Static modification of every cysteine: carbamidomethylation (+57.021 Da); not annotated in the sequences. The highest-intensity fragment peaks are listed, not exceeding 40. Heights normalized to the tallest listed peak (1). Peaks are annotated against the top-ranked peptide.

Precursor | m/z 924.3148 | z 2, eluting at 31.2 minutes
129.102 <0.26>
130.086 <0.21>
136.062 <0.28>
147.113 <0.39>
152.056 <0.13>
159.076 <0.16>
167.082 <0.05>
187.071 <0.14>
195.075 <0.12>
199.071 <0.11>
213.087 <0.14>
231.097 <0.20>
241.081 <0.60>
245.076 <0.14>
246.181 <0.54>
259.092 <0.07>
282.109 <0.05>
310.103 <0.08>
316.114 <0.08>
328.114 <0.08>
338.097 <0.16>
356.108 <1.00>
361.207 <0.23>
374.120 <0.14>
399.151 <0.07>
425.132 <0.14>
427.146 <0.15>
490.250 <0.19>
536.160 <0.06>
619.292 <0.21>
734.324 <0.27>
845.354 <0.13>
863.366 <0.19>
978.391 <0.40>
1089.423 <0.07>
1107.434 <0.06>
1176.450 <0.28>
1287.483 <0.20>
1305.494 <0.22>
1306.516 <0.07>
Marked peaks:
129.102 y1-H2O
130.086 y1-NH3
147.113 y1
159.076 int(DA-CO)
187.071 int(DA)
231.097 a2
241.081 b2-H2O
245.076 int(ED)
246.181 y2
259.092 b2
316.114 int(EDA)
356.108 b3-H2O
361.207 y3
374.120 b3
427.146 b4-H2O
490.250 y4
619.292 y5
734.324 y6
845.354 y7-H2O
863.366 y7
978.391 y8
1089.423 y9-H2O
1107.434 y9
1176.450 y10-H3PO4
1305.494 y11-H3PO4
Proposed peptides: {"EEDAES(+79.97)EDEDEEDVK": 0.99}
Elemental formula: C68H103N16O42P; Mass error: -0.2 ppm; Intensity explained: 78%; Bonds covered: 11 of 14; Protein: Nucleophosmin (Npm1, Q61937); Residues: 120-134; Species: Mus musculus

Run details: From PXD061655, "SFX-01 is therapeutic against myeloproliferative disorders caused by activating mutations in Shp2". The sample derives from Mus musculus. The sample: material: CD11b+ myeloid bone marrow cells; genotype: Ptpn11 D61G heterozygous; time: 2 h; medium: serum-free medium; extract: TiO2-enriched phosphopeptides. Proteins were digested with trypsin. Data acquired on Q Exactive.